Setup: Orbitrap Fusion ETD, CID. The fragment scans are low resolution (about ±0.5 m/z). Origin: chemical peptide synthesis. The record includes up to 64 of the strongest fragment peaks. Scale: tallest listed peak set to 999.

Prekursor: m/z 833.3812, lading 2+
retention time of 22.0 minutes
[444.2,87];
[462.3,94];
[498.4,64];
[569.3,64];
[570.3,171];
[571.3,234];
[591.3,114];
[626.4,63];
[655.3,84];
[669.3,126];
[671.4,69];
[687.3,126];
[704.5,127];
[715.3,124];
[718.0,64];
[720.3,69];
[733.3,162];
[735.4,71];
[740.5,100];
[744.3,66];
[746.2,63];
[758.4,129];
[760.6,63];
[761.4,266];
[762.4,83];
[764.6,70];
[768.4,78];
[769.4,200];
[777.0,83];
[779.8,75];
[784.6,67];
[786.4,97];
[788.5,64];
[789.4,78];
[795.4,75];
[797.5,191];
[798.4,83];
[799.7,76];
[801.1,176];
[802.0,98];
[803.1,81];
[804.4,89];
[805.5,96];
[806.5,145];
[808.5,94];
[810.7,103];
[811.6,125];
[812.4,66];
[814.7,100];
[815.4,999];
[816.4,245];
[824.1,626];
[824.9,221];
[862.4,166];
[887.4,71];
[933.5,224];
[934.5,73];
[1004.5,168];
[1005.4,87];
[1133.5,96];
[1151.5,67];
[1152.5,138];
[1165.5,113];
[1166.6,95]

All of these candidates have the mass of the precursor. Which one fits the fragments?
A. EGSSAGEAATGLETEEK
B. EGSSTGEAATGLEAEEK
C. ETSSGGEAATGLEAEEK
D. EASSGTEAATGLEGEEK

(D)

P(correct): 99%
Peak identities:
* 824.1 = precursor-H2O++
* 761.4 = y7+
* 933.5 = y9+
* 1004.5 = y10+
* 862.4 = y8+
* 733.3 = b8+
* 704.5 = y6+
* 687.3 = y6-NH3+
* 715.3 = b8-H2O+
* 591.3 = y5+
* 786.4 = b9-H2O+
* 1133.5 = y11+
* 462.3 = y4+
* 804.4 = b9+
* 444.2 = y4-H2O+
* 1005.4 = y10+ iso1
* 762.4 = y7+ iso1
* 887.4 = b10-H2O+
* 744.3 = y7-NH3+